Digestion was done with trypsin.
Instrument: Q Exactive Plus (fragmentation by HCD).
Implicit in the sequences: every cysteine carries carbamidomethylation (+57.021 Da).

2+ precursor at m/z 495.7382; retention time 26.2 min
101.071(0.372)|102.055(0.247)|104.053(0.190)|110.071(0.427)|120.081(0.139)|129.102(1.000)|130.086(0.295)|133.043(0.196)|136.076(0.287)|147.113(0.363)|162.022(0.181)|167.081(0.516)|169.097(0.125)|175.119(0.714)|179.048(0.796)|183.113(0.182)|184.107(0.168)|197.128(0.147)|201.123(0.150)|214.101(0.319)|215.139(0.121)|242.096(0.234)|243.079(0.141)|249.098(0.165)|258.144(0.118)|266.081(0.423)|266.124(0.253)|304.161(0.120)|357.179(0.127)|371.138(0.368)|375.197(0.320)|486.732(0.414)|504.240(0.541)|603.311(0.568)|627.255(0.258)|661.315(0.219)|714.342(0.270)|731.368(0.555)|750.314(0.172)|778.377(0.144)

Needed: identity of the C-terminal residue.
Arginine, symbol R.

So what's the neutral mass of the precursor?
989.462 Da, obtained as 2 × (m/z − 1.00728).

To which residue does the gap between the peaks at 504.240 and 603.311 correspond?
For a gap of 99.071, the match is valine (V), with residue mass 99.068.

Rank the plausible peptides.
* QMQVEAER, probability 99%

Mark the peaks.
{"y1": 175.119, "y5": 603.311, "y6": 731.368, "y4": 504.240, "precursor-H2O(2+)": 486.732, "a1": 101.071, "b3-NH3": 371.138, "y3": 375.197, "y6-NH3": 714.342, "E immonium": 102.055, "b2-H2O": 242.096, "M immonium": 104.053, "b2-NH3": 243.079, "y6-H2O(2+)": 357.179, "y2": 304.161}

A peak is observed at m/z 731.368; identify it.
It is y6 at m/z 731.368: the last 6 residues (QVEAER), charge 1+.

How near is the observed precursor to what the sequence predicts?
That is an error of +1.8 ppm, since the calculated m/z is 495.7373.

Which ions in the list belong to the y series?
y1, y2, y3, y4, y5 and y6.